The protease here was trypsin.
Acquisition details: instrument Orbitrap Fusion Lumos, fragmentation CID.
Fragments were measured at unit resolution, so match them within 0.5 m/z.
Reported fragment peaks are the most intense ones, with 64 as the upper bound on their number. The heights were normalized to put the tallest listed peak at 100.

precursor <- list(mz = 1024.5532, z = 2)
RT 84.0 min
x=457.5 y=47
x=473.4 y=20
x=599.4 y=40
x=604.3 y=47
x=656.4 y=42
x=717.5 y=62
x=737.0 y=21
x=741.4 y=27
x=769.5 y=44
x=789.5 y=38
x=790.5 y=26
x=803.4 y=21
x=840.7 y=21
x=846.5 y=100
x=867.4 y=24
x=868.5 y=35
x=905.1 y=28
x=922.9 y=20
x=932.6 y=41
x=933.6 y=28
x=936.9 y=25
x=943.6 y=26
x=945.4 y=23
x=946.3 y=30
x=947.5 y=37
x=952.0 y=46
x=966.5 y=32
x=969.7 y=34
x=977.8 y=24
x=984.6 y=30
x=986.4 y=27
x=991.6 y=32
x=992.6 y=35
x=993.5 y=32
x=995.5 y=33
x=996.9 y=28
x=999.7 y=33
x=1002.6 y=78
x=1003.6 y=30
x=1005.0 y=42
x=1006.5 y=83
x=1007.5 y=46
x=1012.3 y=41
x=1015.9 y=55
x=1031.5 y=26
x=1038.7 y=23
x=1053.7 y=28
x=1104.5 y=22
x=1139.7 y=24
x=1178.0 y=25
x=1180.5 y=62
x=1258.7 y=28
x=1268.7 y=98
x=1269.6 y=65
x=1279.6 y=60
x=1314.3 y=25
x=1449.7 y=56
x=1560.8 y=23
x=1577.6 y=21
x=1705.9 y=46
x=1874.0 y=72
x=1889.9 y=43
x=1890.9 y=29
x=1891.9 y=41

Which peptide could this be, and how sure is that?
[+229.1629]-LQQGIVTSTTQQMIDR
ID confidence: 0.99
Lower-ranked matches: none close

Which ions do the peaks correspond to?
1874.0 b15; 1180.5 y10; 1279.6 y11; 1449.7 y13; 1015.9 prec-H2O++; 1705.9 y15; 769.5 b5; 656.4 b4; 599.4 b3; 789.5 y14++; 868.5 b6; 992.6 y8; 969.7 b7; 1258.7 b10; 741.4 a5; 1139.7 b9-H2O; 1560.8 y14-NH3; 1038.7 b8-H2O

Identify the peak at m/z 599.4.
m/z: 599.4 | Ion: b3 | Description: the first 3 residues (LQQ), charge 1+